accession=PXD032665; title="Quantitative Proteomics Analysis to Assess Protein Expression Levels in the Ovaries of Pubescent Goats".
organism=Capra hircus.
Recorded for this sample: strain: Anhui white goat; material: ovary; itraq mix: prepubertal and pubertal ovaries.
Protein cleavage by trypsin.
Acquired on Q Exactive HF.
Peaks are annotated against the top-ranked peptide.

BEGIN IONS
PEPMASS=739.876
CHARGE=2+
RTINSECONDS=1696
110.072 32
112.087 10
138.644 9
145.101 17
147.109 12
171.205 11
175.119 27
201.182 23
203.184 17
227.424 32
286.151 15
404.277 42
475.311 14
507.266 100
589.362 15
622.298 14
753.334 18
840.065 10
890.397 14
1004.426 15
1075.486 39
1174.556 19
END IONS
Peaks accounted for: 175.119 [y1 +R] | 507.266 [y4 +GFQ] | 622.298 [y5 +D] | 753.334 [y6 +M] | 890.397 [y7 +H] | 1004.426 [y8 +N] | 1075.486 [y9 +A] | 404.277 [b1 +[iTRAQ8plex]-V] | 475.311 [b2 +A] | 589.362 [b3 +N] | 286.151 [y2-NH3] | 110.072 [immonium H] | 112.087 [immonium R-NH3]
Match: [iTRAQ8plex]-VANHMDGFQR
ID confidence: firm, 99%
Not ruled out: none in contention
Modifications: an iTRAQ 8-plex tag on the N-terminus | Chemical formula: C56[13C]7H99N20[15N]O18S | Calculated mass: 1477.7403 Da | Intensity explained: 71% | Bond coverage: 7 of 9 | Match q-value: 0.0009 | From protein: Phosphatidylinositol-3-phosphatase SAC1 (SACM1L, A0A452F592) | Position in protein: 281-290 | Organism: Capra hircus | Precursor neutral mass: 1477.737 Da | Stretches of unproven order: G7-Q9